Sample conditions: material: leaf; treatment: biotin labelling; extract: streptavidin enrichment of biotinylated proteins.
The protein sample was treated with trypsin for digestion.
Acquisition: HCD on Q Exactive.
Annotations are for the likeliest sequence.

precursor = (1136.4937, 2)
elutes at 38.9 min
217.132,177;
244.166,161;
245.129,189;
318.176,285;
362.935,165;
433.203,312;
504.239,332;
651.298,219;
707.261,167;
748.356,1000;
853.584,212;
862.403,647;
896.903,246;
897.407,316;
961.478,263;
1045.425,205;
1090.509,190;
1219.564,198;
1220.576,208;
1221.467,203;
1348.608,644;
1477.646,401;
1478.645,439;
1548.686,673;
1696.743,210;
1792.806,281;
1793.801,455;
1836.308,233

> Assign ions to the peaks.
318.176  y4
433.203  y5 +D
504.239  y6 +A
651.298  y7 +F
748.356  y8 +P
862.403  y9 +N
961.478  y10 +V
1090.509  y11 +E
1219.564  y12 +E
1348.608  y13 +E
1477.646  y14 +E
1548.686  y15 +A
1792.806  y17 +PF
896.903  y17^2
707.261  b6-17
217.132  int PF-28
245.129  int PF
897.407  y17^2 M+1
1220.576  y12 M+1
1478.645  y14 M+1
1793.801  y17 M+1

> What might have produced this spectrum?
{"YDSNPFAEEEEVNPFADGGGK": "fairly confident, 90%"}

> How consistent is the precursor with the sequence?
The mass error is +5.5 ppm, as the calculated m/z is 1136.4875.

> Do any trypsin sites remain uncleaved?
None present.

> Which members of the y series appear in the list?
y4, y5, y6, y7, y8, y9, y10, y11, y12, y13, y14, y15 and y17.

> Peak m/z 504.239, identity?
The peak at m/z 504.239 comes from y6, that is, the last 6 residues (ADGGGK), charge 1+.